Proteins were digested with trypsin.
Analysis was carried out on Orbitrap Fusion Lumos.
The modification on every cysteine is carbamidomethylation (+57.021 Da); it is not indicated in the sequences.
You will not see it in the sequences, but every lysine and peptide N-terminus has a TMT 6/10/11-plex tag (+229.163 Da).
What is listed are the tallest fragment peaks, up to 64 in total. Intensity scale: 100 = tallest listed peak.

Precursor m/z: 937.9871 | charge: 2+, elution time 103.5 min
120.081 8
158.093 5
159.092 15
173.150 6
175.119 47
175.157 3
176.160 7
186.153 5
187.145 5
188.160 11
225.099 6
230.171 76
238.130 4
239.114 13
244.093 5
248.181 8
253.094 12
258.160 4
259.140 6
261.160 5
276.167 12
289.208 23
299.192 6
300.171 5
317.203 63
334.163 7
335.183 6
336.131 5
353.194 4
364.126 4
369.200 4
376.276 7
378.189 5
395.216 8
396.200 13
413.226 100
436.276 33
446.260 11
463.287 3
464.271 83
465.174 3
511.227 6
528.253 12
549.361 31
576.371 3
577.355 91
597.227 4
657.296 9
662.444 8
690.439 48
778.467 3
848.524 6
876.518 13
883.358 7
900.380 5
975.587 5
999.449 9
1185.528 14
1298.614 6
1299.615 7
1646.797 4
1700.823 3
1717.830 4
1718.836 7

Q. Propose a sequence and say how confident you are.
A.
1. SFLIWVNEEDHTR, high, 99%

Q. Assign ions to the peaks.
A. 120.081 = immonium F, 158.093 = y1-NH3, 159.092 = immonium W, 175.119 = y1, 225.099 = int DH-CO, 230.171 = whole tag, 239.114 = int HT, 244.093 = int NE, 253.094 = int DH, 259.140 = y2-NH3, 261.160 = int FL, 276.167 = y2, 289.208 = a1, 300.171 = int IW, 317.203 = b1, 395.216 = y3-H2O, 396.200 = y3-NH3, 413.226 = y3, 436.276 = a2, 446.260 = b2-H2O, 464.271 = b2, 511.227 = y4-NH3, 528.253 = y4, 549.361 = a3, 577.355 = b3, 657.296 = y5, 662.444 = a4, 690.439 = b4, 848.524 = a5, 876.518 = b5, 883.358 = y7-NH3, 900.380 = y7, 975.587 = b6, 999.449 = y8, 1185.528 = y9, 1298.614 = y10, 1299.615 = y10 M+1

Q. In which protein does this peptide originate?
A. Creatine kinase U-type, mitochondrial (Ckmt1, P30275), residues 258 to 270.